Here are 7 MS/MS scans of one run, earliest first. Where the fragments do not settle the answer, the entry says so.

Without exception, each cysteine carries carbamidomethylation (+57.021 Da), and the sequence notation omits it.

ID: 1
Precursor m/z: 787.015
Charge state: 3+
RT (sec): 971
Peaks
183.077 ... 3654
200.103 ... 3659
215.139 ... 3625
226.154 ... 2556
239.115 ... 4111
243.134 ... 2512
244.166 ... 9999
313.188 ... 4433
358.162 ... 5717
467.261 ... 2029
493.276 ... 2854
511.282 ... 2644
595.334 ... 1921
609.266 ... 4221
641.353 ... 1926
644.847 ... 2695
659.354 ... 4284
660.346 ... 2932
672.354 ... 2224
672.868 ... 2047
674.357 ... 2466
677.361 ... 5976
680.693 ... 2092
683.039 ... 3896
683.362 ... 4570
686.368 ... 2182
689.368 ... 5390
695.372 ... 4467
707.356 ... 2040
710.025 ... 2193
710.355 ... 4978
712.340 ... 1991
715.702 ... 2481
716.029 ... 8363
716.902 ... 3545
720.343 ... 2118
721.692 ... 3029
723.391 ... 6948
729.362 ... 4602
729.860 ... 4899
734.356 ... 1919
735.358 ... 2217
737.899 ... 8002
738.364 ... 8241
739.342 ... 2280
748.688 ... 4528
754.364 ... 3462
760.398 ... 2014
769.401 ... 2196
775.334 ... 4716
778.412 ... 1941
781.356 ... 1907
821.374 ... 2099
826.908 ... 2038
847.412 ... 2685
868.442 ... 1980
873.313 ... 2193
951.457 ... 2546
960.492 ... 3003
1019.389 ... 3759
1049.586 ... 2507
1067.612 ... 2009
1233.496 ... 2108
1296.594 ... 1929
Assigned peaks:
244.166  y2 +PK
609.266  y5 +PTS[Phospho]
200.103  b2 +AQ
821.374  b7
226.154  y2-H2O
313.188  y3-H3PO4
511.282  y5-H3PO4
695.372  y7-H3PO4
775.334  y7-H2O
183.077  b2-NH3
239.115  b3-H2O
723.391  b7-H3PO4
1049.586  b10-H3PO4
826.908  b15-H3PO4^2+
754.364  precursor-H3PO4^3+
Sequences that fit: {"AQGQIRS[Phospho]PTKTHT[Phospho]PSPTS[Phospho]PK": "40%", "AQGQIRS[Phospho]PTKTHTPS[Phospho]PTS[Phospho]PK": "20%", "AQGQIRSPTKTHT[Phospho]PS[Phospho]PTS[Phospho]PK": "10%", "AQGQIRS[Phospho]PTKT[Phospho]HTPSPTS[Phospho]PK": "5%"}
The peaks do not settle the modification site.

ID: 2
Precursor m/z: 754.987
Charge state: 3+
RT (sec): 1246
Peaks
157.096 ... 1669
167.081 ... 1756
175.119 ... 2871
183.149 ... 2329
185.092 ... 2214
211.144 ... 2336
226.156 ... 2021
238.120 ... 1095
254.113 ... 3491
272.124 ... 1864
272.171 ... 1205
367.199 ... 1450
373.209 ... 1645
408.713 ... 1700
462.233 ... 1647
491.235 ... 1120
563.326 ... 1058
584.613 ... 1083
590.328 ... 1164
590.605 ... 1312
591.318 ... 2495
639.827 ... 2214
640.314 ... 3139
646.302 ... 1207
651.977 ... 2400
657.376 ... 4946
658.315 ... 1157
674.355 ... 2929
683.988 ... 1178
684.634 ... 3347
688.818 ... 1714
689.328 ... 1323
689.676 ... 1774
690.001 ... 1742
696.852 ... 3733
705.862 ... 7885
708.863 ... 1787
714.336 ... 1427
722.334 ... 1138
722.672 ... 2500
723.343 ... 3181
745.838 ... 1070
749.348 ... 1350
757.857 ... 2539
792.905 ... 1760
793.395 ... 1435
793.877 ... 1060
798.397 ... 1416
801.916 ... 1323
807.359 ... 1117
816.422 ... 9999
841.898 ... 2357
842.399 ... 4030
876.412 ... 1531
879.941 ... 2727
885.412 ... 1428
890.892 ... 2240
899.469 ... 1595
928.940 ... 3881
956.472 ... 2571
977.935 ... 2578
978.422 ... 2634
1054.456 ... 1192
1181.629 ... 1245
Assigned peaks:
175.119  y1 +R
462.233  y4 +ASE
590.328  y5 +K
816.422  y7 +PE
408.713  y7^2+
1054.456  y9 +GT[Phospho]
211.144  b2 +LP
956.472  y9-H3PO4
1181.629  y11-H3PO4
591.318  y11-H3PO4^2+
723.343  y13-H3PO4^2+
890.892  y16-H3PO4^2+
367.199  b4-H2O
183.149  a2
722.334  precursor-H3PO4^3+
254.113  int PSS-H2O
272.124  int PSS
722.672  precursor-H3PO4^3+ iso1
Sequences that fit: {"LPSSPAS[Phospho]PS[Phospho]PKGT[Phospho]PEKASER": "75%", "LPSS[Phospho]PASPS[Phospho]PKGT[Phospho]PEKASER": "15%"}
The peaks do not settle the modification site.
Species: Mus musculus

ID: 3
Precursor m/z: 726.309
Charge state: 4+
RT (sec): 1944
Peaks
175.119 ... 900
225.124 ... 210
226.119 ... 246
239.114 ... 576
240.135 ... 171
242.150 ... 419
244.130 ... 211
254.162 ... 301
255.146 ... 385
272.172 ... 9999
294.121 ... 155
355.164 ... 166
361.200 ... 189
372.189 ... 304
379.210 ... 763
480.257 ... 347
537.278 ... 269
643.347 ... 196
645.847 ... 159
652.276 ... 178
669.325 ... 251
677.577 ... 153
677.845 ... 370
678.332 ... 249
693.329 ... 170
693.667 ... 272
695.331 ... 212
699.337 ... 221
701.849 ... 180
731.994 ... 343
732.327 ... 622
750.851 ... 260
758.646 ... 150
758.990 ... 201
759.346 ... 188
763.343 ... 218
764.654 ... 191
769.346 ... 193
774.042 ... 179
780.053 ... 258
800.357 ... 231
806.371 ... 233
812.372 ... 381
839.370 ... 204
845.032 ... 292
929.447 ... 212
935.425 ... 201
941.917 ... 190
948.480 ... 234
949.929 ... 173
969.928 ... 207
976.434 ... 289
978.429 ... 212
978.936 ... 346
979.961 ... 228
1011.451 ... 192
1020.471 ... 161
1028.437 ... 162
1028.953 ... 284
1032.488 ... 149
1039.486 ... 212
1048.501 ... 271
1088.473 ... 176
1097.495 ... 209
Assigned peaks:
175.119  y1 +R
272.172  y2 +P
643.347  y5 +QKD
242.150  b2 +LQ
379.210  b3 +H
480.257  b4 +T
537.278  b5 +G
935.425  b9
254.162  y2-H2O
255.146  y2-NH3
225.124  b2-NH3
361.200  b3-H2O
695.331  b14-H3PO4^2+
226.119  int GPA
239.114  int HT
244.130  int KD
372.189  int QKD
Sequences that fit: {"LQHTGPADDGATRS[Phospho]PS[Phospho]IDS[Phospho]IQKDPR": "55%", "LQHTGPADDGAT[Phospho]RS[Phospho]PSIDS[Phospho]IQKDPR": "10%", "LQHTGPADDGAT[Phospho]RS[Phospho]PS[Phospho]IDSIQKDPR": "10%", "LQHTGPADDGAT[Phospho]RSPS[Phospho]IDS[Phospho]IQKDPR": "10%"}
The peaks do not settle the modification site.
Species: Mus musculus

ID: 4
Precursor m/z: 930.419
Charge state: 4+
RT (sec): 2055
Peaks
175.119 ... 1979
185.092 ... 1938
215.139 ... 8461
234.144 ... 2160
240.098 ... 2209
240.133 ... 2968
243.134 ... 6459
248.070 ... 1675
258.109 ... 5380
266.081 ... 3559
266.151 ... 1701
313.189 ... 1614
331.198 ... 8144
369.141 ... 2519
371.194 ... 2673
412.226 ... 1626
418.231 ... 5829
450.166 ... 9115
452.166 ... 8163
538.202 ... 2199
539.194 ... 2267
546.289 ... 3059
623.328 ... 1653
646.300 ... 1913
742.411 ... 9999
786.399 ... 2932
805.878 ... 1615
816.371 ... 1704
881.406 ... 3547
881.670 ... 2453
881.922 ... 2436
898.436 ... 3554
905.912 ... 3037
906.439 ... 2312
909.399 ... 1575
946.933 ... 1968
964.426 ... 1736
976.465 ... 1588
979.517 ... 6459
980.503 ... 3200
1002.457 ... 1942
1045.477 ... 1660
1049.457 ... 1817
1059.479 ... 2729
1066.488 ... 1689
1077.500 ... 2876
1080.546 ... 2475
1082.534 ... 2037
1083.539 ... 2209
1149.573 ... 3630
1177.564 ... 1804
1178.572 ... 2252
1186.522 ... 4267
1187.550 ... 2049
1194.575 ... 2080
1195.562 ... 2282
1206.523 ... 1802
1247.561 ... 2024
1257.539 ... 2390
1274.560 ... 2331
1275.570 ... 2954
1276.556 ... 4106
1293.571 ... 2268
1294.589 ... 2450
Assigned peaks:
234.144  y2 +SK
331.198  y3 +P
418.231  y4 +S
546.289  y5 +Q
742.411  y7 +PV
909.399  y8 +S[Phospho]
1077.500  y10 +PA
243.134  b2 +LE
371.194  b3 +Q
1186.522  b10
313.189  y3-H2O
979.517  y10-H3PO4
1059.479  y10-H2O
1247.561  y12-H3PO4
786.399  y15-H3PO4^2+
946.933  y18-H3PO4^2+
976.465  b18-H3PO4^2+
1178.572  b21-H2O^2+
215.139  a2
185.092  int SP
240.098  int EQ-H2O
258.109  int EQ
646.300  int PGS[Phospho]PVK
Sequences that fit: {"LEQEQEGEKDIATEKPGS[Phospho]PVKST[Phospho]PAS[Phospho]PVQSPSK": "60%", "LEQEQEGEKDIATEKPGS[Phospho]PVKS[Phospho]TPAS[Phospho]PVQSPSK": "25%"}
The peaks do not settle the modification site.
Species: Mus musculus

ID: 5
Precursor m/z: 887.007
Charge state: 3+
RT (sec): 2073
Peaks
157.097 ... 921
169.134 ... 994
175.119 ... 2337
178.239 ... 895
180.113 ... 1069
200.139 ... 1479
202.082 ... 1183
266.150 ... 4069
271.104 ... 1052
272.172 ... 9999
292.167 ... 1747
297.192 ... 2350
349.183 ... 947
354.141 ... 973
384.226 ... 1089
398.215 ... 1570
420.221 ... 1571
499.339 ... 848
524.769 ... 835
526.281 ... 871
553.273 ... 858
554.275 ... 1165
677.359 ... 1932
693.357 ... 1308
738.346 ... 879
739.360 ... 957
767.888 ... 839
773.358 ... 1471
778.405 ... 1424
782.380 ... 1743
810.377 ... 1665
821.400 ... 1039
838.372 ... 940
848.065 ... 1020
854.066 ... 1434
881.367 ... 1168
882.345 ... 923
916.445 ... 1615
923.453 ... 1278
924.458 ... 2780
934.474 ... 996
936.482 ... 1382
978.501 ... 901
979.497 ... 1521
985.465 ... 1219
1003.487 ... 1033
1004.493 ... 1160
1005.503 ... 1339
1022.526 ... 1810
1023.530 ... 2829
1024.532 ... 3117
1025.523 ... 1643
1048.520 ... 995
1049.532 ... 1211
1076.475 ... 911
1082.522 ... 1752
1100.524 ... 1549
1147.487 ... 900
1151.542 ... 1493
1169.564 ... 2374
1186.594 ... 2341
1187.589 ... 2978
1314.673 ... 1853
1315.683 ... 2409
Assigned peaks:
175.119  y1 +R
349.183  y3 +SS
420.221  y4 +A
677.359  y7 +GSI
778.405  y8 +T
202.082  b2 +SN
271.104  b3-H3PO4
Sequences that fit: {"SNS[Phospho]TET[Phospho]LSPAKS[Phospho]PSSS[Phospho]TGSIASSR": "15%", "SNS[Phospho]T[Phospho]ETLSPAKS[Phospho]PSSS[Phospho]TGSIASSR": "10%", "SNS[Phospho]TET[Phospho]LSPAKS[Phospho]PSS[Phospho]STGSIASSR": "10%", "SNS[Phospho]TET[Phospho]LS[Phospho]PAKS[Phospho]PSSSTGSIASSR": "10%"}
The peaks do not settle the modification site.

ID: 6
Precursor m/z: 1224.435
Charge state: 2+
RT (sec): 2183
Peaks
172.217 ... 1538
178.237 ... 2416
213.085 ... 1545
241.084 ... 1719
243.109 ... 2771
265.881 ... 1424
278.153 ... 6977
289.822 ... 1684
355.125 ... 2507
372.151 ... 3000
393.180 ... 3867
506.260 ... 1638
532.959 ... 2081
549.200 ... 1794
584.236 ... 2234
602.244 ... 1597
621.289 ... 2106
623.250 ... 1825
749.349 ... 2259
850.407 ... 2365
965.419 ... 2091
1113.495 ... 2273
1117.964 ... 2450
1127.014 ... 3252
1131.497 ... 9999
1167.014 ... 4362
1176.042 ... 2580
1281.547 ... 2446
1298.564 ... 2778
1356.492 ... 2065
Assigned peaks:
278.153  y2 +MK
393.180  y3 +D
506.260  y4 +L
621.289  y5 +D
749.349  y6 +Q
850.407  y7 +T
965.419  y8 +D
602.244  b5
1131.497  y10-H3PO4
241.084  b2-H2O
355.125  b3-H2O
584.236  b5-H2O
243.109  int NQ
372.151  int ENQ
Sequences that fit: {"EENQTGPT[Phospho]TT[Phospho]PS[Phospho]DTQDLDMK": "40%", "EENQTGPTT[Phospho]T[Phospho]PS[Phospho]DTQDLDMK": "25%", "EENQT[Phospho]GPTTT[Phospho]PS[Phospho]DTQDLDMK": "10%", "EENQTGPT[Phospho]T[Phospho]TPS[Phospho]DTQDLDMK": "10%"}
The peaks do not settle the modification site.

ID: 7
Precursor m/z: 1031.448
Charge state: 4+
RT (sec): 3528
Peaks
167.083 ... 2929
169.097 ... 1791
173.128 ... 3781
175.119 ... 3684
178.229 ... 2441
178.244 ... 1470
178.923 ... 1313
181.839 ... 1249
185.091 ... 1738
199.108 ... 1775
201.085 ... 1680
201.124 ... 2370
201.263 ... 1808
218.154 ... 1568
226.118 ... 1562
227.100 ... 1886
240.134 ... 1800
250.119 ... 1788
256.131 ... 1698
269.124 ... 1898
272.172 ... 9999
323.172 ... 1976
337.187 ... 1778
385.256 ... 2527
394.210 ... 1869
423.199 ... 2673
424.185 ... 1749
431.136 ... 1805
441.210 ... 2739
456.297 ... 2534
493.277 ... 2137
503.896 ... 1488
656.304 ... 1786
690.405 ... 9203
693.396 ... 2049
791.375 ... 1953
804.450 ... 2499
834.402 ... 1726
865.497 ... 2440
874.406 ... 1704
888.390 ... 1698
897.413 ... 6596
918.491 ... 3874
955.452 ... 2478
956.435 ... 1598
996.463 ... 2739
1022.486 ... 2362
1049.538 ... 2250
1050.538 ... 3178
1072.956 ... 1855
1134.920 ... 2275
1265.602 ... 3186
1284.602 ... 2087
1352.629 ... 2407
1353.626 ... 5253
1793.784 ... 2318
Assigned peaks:
175.119  y1 +R
272.172  y2 +P
385.256  y3 +I
456.297  y4 +A
690.405  y6 +PH
804.450  y7 +N
918.491  y8 +N
1049.538  y9 +M
1265.602  y11 +SE
1352.629  y12 +S
897.413  y17^2+
996.463  y19^2+ +PT
201.124  b2 +TV
791.375  b8
337.187  y6-NH3^2+
394.210  y7-NH3^2+
693.396  b8-H3PO4
173.128  a2
167.083  int PS-H2O
169.097  int AP
185.091  int PS
199.108  int PT
226.118  int APG
269.124  int PGN
441.210  int PGNTA
Sequences that fit: {"TVVGPS[Phospho]VAPGNTAPS[Phospho]PSS[Phospho]PTSPTPDGTASSEMNNPHAIPR": "20%", "TVVGPS[Phospho]VAPGNTAPS[Phospho]PSSPTS[Phospho]PTPDGTASSEMNNPHAIPR": "20%", "TVVGPSVAPGNT[Phospho]APS[Phospho]PSS[Phospho]PTSPTPDGTASSEMNNPHAIPR": "10%", "TVVGPSVAPGNT[Phospho]APS[Phospho]PSSPTS[Phospho]PTPDGTASSEMNNPHAIPR": "10%"}
The peaks do not settle the modification site.

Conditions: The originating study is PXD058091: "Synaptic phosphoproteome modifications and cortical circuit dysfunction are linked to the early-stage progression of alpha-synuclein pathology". Sample from Mus musculus. Cortex homogenized in ammonium bicarbonate with inhibitors, acetone precipitated, reduced/alkylated (iodoethanol), barocycler trypsin digestion, C18 desalting, PolyMAC phosphopeptide enrichment; nanoLC C18 160-min gradient, Orbitrap Fusion Lumos DDA HCD. Experimental condition: strain: C57; material: sensorimotor cortex homogenate; treatment: monomeric alpha-synuclein (control); time: 3 months post-injection; extract: phosphopeptide enrichment (PolyMAC). The protease used was trypsin. Which instrument and fragmentation? Orbitrap Fusion Lumos and HCD.